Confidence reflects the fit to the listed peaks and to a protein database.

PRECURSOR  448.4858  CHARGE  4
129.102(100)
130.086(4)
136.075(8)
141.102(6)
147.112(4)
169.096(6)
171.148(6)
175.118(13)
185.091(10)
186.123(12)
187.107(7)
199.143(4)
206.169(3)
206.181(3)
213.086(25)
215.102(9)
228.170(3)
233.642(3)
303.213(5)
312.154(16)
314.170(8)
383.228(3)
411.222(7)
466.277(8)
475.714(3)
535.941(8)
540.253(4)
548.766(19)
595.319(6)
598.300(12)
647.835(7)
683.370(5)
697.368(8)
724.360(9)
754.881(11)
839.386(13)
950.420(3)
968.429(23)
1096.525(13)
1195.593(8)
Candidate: GKPDVVVKEDEEYKR
Reliability: high, 98%
Modified residues: none
Monoisotopic mass: 1789.9210 Da
Explained intensity: 70%
Protein: Acetyl-CoA acetyltransferase, mitochondrial (Acat1, Q8QZT1)
Protein positions: 241-255
Precursor neutral mass: 1789.914 Da
Stretches of unproven order: G1-K2
Fragment assignments: [(175.118, "y1"), (303.213, "y2"), (466.277, "y3"), (233.642, "y3^2"), (595.319, "y4"), (724.360, "y5"), (839.386, "y6"), (968.429, "y7"), (1096.525, "y8"), (548.766, "y8^2"), (1195.593, "y9"), (598.300, "y9^2"), (647.835, "y10^2"), (697.368, "y11^2"), (754.881, "y12^2"), (535.941, "y13^3"), (186.123, "b2"), (950.420, "y7-18"), (475.714, "y7-18^2"), (540.253, "y8-17^2"), (169.096, "b2-17"), (171.148, "internal-VV-28"), (185.091, "internal-PD-28"), (187.107, "internal-DV-28"), (199.143, "internal-VV"), (213.086, "internal-PD"), (215.102, "internal-DV"), (228.170, "internal-VK"), (312.154, "internal-PDV"), (314.170, "internal-DVV"), (411.222, "internal-PDVV"), (136.075, "imm(Y)")]

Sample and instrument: organism=Mus musculus. Experimental condition: genotype: wild type; treatment: anti-MCCA antibody pull-down. The protein sample was treated with trypsin for digestion. Acquired on Q Exactive with HCD.